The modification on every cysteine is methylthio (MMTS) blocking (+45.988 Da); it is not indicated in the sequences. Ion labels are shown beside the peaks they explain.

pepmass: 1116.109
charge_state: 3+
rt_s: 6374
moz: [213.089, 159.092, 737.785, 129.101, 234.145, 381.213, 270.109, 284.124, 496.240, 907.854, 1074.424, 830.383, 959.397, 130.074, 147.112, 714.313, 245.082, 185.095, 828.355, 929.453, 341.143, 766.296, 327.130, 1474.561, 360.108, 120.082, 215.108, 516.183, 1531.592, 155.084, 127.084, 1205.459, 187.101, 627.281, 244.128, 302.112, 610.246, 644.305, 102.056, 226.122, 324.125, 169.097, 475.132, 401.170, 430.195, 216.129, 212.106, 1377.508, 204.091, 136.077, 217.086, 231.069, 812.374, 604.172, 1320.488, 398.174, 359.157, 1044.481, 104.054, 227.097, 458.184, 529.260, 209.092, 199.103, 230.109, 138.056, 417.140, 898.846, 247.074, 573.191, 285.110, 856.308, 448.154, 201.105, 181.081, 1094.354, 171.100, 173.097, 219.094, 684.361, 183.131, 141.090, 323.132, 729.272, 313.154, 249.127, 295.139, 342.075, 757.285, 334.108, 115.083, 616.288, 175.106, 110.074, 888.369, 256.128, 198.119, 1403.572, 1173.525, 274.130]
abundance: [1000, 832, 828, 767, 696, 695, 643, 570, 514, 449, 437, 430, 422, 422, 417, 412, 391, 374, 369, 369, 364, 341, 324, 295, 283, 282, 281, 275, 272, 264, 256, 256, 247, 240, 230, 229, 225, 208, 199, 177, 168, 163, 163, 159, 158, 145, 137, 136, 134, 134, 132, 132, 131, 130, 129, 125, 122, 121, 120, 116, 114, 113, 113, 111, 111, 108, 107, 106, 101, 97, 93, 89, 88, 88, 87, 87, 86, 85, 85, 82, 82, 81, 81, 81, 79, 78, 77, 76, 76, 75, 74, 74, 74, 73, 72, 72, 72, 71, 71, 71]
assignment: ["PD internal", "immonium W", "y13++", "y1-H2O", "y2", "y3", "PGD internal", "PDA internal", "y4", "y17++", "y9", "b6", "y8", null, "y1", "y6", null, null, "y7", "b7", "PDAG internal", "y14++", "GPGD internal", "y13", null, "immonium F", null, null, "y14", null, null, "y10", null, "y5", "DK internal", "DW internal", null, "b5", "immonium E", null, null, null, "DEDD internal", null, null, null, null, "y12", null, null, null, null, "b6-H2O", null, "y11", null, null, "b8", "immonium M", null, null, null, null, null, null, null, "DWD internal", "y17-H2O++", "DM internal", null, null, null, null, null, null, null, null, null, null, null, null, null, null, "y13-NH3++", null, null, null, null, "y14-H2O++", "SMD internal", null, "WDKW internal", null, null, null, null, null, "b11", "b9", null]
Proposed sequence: VDWDKWVDEDDEPDAGPGDMDMNSMDFSK
Probability correct: 99%
Modifications: none; Formula: C141H200N34O55S3; Intensity explained: 65%; Cleavages seen: 21 of 28; Observed mass: 3345.305 Da

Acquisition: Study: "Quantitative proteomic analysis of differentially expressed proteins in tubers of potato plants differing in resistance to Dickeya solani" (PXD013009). The sample was sourced from Solanum tuberosum. Experimental condition: material: tuber tissue. Digestion was done with trypsin. Run on Q Exactive.